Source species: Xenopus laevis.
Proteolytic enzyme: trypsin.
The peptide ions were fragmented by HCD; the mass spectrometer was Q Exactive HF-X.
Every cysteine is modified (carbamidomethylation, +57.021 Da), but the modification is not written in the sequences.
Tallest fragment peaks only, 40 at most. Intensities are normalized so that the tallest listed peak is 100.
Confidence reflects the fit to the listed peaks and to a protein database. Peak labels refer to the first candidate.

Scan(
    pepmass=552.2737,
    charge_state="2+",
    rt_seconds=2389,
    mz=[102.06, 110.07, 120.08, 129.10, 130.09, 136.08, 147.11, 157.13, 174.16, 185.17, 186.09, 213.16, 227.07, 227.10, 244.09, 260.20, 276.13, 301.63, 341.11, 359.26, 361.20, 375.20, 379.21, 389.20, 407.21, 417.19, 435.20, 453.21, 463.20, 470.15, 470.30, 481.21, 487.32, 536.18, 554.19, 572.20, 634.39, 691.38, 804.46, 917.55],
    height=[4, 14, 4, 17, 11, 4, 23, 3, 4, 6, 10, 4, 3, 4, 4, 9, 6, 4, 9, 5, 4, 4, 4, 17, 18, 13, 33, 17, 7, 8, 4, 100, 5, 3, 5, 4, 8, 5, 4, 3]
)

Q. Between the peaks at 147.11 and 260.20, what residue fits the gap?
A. Measured gap 113.09 versus residue mass 113.08: a match to leucine or isoleucine (L/I).

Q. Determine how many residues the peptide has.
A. Its length is 9 residues.

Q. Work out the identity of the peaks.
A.
147.11,y1+
260.20,y2+
359.26,y3+
487.32,y4+
634.39,y5+
227.07,b2+
341.11,b3+
470.15,b4+
129.10,y1-H2O+
130.09,y1-NH3+
470.30,y4-NH3+
375.20,int FQV
102.06,Imm-E
120.08,Imm-F

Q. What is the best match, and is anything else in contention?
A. {"(pyro)-QDNEFQVIK": 0.99}

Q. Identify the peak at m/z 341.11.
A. The ion b3+ gives the peak at m/z 341.11; it corresponds to the first 3 residues (QDN), charge 1+.

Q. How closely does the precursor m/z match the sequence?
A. The calculated m/z is 552.2720, so the error is +3.0 ppm.

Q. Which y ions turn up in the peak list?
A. y1, y2, y3, y4 and y5.